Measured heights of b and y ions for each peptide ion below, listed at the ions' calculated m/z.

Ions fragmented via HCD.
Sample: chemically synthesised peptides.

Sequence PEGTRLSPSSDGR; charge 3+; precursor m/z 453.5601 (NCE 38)
175.12, 289 "y1";
227.10, 83 "b2";
232.14, 945 "y2";
271.14, 84 "b5^2";
309.65, 63 "y6^2";
434.20, 67 "y4";
521.23, 137 "y5";
538.28, 45 "y10^2";
566.79, 759 "y11^2";
618.28, 203 "y6";
631.31, 999 "y12^2";
705.32, 137 "y7";
741.39, 63 "b7";
818.40, 128 "y8"

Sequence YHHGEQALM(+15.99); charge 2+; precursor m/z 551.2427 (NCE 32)
166.05, 999 "y1";
279.14, 272 "y2";
301.13, 148 "b2";
376.66, 199 "b6^2";
412.18, 324 "b7^2";
438.19, 111 "b3";
468.72, 52 "b8^2";
752.31, 165 "b6";
823.35, 467 "b7";
936.43, 193 "b8"

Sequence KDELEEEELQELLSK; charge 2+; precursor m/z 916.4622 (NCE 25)
147.11, 217 "y1";
234.14, 999 "y2";
244.13, 324 "b2";
347.23, 652 "y3";
373.17, 230 "b3";
460.31, 397 "y4";
486.26, 331 "b4";
558.26, 16 "b9^2";
589.36, 317 "y5";
615.30, 475 "b5";
622.29, 113 "b10^2";
673.84, 11 "y11^2";
686.81, 585 "b11^2";
717.41, 296 "y6";
743.35, 263 "b12^2";
744.34, 327 "b6";
794.90, 11 "y13^2";
799.89, 84 "b13^2";
830.50, 340 "y7";
843.41, 175 "b14^2";
852.41, 38 "y14^2";
873.38, 295 "b7";
959.54, 389 "y8";
1002.43, 269 "b8";
1088.58, 444 "y9";
1115.51, 297 "b9";
1217.63, 535 "y10";
1243.57, 192 "b10";
1346.67, 450 "y11";
1372.61, 369 "b11";
1459.75, 229 "y12";
1485.70, 414 "b12";
1588.80, 192 "y13";
1598.78, 415 "b13";
1685.81, 111 "b14";
1703.82, 333 "y14"

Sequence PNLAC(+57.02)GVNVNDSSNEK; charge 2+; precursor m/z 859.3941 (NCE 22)
147.11, 97 "y1";
212.10, 463 "b2";
276.16, 37 "y2";
325.19, 628 "b3";
390.20, 76 "y3";
396.22, 640 "b4";
477.23, 116 "y4";
556.25, 406 "b5";
564.26, 442 "y5";
613.28, 101 "b6";
661.79, 59 "y12^2";
679.29, 140 "y6";
697.30, 29 "y13^2";
712.34, 597 "b7";
753.85, 170 "y14^2";
793.33, 548 "y7";
810.87, 138 "y15^2";
826.39, 168 "b8";
892.40, 215 "y8";
925.46, 366 "b9";
1006.44, 979 "y9";
1039.50, 87 "b10";
1105.51, 132 "y10";
1154.53, 291 "b11";
1162.53, 703 "y11";
1322.56, 999 "y12";
1393.60, 551 "y13";
1442.63, 35 "b14";
1506.69, 269 "y14";
1571.68, 97 "b15"

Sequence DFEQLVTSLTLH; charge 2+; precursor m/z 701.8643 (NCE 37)
156.08, 999 "y1";
263.10, 614 "b2";
269.16, 430 "y2";
370.21, 332 "y3";
392.15, 366 "b3";
442.27, 11 "y8^2";
483.29, 117 "y4";
520.20, 166 "b4";
570.32, 177 "y5";
633.29, 84 "b5";
671.37, 380 "y6";
732.36, 9 "b6";
770.44, 266 "y7";
883.52, 119 "y8";
1011.58, 25 "y9";
1140.63, 14 "y10"

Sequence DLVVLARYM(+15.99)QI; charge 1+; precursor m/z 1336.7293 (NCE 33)
229.12, 350 "b2";
328.19, 999 "b3";
427.26, 993 "b4";
540.34, 470 "b5";
611.38, 285 "b6";
767.48, 649 "b7";
930.54, 114 "b8";
1108.62, 74 "y9";
1221.70, 162 "y10"